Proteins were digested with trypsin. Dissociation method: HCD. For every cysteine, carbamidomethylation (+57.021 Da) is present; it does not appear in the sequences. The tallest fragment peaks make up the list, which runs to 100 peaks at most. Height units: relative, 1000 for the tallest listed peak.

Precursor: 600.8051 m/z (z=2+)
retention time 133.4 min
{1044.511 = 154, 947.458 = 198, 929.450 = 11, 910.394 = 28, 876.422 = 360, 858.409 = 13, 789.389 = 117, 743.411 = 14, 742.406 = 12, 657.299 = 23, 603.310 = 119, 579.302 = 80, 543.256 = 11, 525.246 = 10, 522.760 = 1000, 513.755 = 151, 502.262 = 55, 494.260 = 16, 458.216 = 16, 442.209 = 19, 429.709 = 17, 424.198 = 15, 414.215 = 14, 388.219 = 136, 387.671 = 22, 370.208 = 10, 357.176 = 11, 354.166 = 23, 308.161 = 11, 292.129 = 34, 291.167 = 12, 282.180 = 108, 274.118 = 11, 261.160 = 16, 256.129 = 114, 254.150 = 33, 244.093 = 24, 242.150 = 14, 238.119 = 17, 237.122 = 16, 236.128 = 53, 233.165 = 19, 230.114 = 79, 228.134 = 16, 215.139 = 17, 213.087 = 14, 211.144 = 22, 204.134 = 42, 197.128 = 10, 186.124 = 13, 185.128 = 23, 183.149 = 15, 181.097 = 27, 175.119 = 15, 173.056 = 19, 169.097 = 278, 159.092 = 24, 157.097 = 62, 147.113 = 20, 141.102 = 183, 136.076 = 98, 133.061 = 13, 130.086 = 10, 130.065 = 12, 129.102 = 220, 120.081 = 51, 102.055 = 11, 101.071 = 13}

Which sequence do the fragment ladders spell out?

Precursor (2+) at m/z 600.8051: neutral mass 1199.596 Da.

y ladder as read from the C-terminus, with water plus a proton (19.018) as the base:
y1 147.113: +128.095 = K
y2 204.134: +57.021 = G
y3 291.167: +87.033 = S
y4 388.219: +97.052 = P
y5 502.262: +114.043 = N
y6 603.310: +101.048 = T
y7 789.389: +186.079 = W
y8 876.422: +87.033 = S
y9 947.458: +71.036 = A
y10 1044.511: +97.053 = P
Last y ion to whole peptide (MH+): 156.09 = maybe R, or G + V; order not shown

In the b series, reading runs from the N-terminus and begins at a proton (1.007):
b? 157.097: +156.090 = maybe R, or G + V; order not shown
b? 254.150: +97.053 = P

These steps get as far as {156.090}PASWTNPSGK, leaving the gaps open.

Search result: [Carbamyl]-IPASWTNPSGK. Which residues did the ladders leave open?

156.090 = [Carbamyl]-I (calculated 156.090)
The peptide's calculated mass is 1199.593 Da.

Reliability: 0.99
Annotation:
* 147.11 = y1 +K
* 204.13 = y2 +G
* 291.17 = y3 +S
* 388.22 = y4 +P
* 502.26 = y5 +N
* 603.31 = y6 +T
* 789.39 = y7 +W
* 876.42 = y8 +S
* 947.46 = y9 +A
* 1044.51 = y10 +P
* 522.76 = y10²⁺
* 157.10 = b1 +[Carbamyl]-I
* 254.15 = b2 +P
* 130.09 = y1-NH3
* 186.12 = y2-H2O
* 370.21 = y4-H2O
* 858.41 = y8-H2O
* 429.71 = y8-H2O²⁺
* 929.45 = y9-H2O
* 513.76 = y10-H2O²⁺
* 129.10 = a1
* 141.10 = int. PA-CO
* 169.10 = int. PA
* 238.12 = int. PAS-H2O
* 256.13 = int. PAS
* 274.12 = int. SW
* 442.21 = int. PASW
* 543.26 = int. PASWT
* 657.30 = int. PASWTN
* 159.09 = imm(W)